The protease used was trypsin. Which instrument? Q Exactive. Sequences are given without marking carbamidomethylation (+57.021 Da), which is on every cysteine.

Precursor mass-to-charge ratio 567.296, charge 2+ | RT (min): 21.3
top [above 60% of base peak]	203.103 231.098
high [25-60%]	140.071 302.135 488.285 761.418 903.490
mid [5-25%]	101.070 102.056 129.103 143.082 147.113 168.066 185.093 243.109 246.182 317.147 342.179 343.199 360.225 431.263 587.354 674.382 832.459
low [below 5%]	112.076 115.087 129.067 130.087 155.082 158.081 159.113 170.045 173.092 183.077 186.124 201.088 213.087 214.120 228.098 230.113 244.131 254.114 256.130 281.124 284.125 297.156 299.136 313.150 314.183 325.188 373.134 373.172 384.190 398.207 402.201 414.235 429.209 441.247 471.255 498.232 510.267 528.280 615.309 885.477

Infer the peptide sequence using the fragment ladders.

Precursor at m/z 567.296 and 2+, hence neutral mass 1132.577 Da.

The y ladder begins at 19.018 (water plus a proton) and is read from the C-terminus:
y1 147.113: +128.095 = K
y2 246.182: +99.069 = V
y3 360.225: +114.043 = N
y4 431.263: +71.038 = A
y5 488.285: +57.022 = G
y6 587.354: +99.069 = V
y7 674.382: +87.028 = S
y8 761.418: +87.036 = S
y9 832.459: +71.041 = A
y10 903.490: +71.031 = A
From the last y ion up to MH+: 230.09 = a gap that fits E + T, or M + V (order open)

From a start of one proton (1.007), the b ions read from the N-terminal end:
b2 231.098: +230.091 = a gap that fits E + T, or M + V (order open)
b3 302.135: +71.037 = A
b4 373.172: +71.037 = A

Together the steps give <230.091>AASSVGANVK, with each open stretch written as its mass.

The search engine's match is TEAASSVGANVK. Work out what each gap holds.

Gap 230.091 -> TE (230.090)
The peptide's calculated mass is 1132.572 Da.

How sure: 0.99
What each peak is:
203.10 a2
231.10 b2
488.29 y5
302.14 b3
761.42 y8
903.49 y10
832.46 y9
360.23 y3
674.38 y7
129.10 y1-H2O
587.35 y6
243.11 internal-GAN
147.11 y1
343.20 y3-NH3
101.07 internal-GA-CO
431.26 y4
246.18 y2
317.15 internal-AASS
342.18 internal-VGAN
102.06 imm(E)
143.08 internal-AA
284.13 b3-H2O
115.09 internal-AA-CO
130.09 y1-NH3
186.12 internal-NV-CO
173.09 internal-EA-CO
213.09 b2-H2O
244.13 internal-SVG
214.12 internal-NV
373.17 b4
471.26 y5-NH3
201.09 internal-EA
414.24 y4-NH3
885.48 y10-H2O
183.08 internal-EA-H2O
230.11 internal-AAS
129.07 internal-GA